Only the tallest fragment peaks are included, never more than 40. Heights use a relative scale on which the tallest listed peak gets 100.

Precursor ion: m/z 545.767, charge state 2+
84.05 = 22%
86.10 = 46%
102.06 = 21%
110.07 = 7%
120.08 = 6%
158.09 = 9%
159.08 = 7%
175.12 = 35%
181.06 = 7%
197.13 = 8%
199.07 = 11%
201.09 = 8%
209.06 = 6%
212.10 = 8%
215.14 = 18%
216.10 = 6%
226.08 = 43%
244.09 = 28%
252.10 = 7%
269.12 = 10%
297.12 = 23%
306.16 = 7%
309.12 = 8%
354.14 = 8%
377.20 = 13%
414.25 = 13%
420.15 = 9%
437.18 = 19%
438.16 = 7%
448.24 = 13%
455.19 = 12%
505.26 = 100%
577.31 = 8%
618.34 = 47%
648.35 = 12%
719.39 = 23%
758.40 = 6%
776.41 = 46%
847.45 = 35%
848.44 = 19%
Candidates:
* ENAGTLGAAMR (90%)
Modified residues: none; Formula: C43H75N15O16S; Calculated mass: 1089.5237 Da; Bond coverage: 9 of 10; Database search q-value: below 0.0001; Order not shown by the fragments: E1-N2
Annotated peaks:
84.05,immonium E-H2O
86.10,immonium L/I
102.06,a1
158.09,y1-NH3
159.08,internal GT
175.12,y1
197.13,internal TL-H2O
215.14,internal TL
216.10,a2
226.08,b2-H2O
244.09,b2
297.12,b3-H2O
306.16,y2
354.14,b4-H2O
377.20,y3
448.24,y4
455.19,b5-H2O
505.26,y5
618.34,y6
719.39,y7
758.40,y8-H2O
776.41,y8
847.45,y9

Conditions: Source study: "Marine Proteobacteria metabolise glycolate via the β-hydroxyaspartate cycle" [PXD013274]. Sample source (organism): Paracoccus denitrificans PD1222. Conditions of this sample: strain: PD1222; material: cells; time: mid-exponential phase; extract: SDS lysate, tryptic peptides (SP3). Enzymatic digestion was performed using trypsin. These spectra were measured on Q Exactive.